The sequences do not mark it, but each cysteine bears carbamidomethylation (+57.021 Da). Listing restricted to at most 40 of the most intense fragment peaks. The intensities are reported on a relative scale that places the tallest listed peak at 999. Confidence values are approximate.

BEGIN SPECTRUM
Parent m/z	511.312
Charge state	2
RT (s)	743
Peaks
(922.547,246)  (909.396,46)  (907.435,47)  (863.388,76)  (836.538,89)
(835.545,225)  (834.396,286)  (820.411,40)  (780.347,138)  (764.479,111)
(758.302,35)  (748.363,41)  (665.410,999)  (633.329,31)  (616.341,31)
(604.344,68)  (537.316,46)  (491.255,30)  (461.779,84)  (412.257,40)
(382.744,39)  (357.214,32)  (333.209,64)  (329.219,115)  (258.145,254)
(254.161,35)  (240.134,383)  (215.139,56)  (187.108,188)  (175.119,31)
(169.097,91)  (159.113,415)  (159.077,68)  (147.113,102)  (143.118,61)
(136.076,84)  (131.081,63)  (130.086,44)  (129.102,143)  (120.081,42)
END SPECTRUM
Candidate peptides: {"VSAVPRPPAK": "99%"}
PTMs: none | Chemical formula: C46H80N14O12 | Monoisotopic mass: 1020.6080 Da | Explained intensity: 70% | Cleavages seen: 6 of 9 | Protein's organism: Mus musculus | Order taken from the database: P5-R6, P7-A9
Assignments: [(665.410, "y6"), (159.113, "a2"), (240.134, "b3-18"), (258.145, "b3"), (922.547, "y9"), (187.108, "b2"), (129.102, "y1-18"), (329.219, "a4"), (764.479, "y7"), (147.113, "y1"), (169.097, "b2-18"), (461.779, "y9(2+)"), (159.077, "internal-SA"), (333.209, "y6(2+)"), (131.081, "internal-SA-28"), (130.086, "y1-17"), (412.257, "y4"), (382.744, "y7(2+)"), (254.161, "internal-PR"), (357.214, "b4")]

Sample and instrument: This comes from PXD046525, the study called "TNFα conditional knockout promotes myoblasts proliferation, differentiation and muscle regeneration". Sampled organism(s): Mus musculus. Recorded for this sample: material: primary myoblasts; genotype: floxed control (Tnf flox); time: 2 days differentiation; extract: nuclear protein fraction. Cleaved with trypsin. Data were collected with HCD fragmentation on Orbitrap Exploris 480.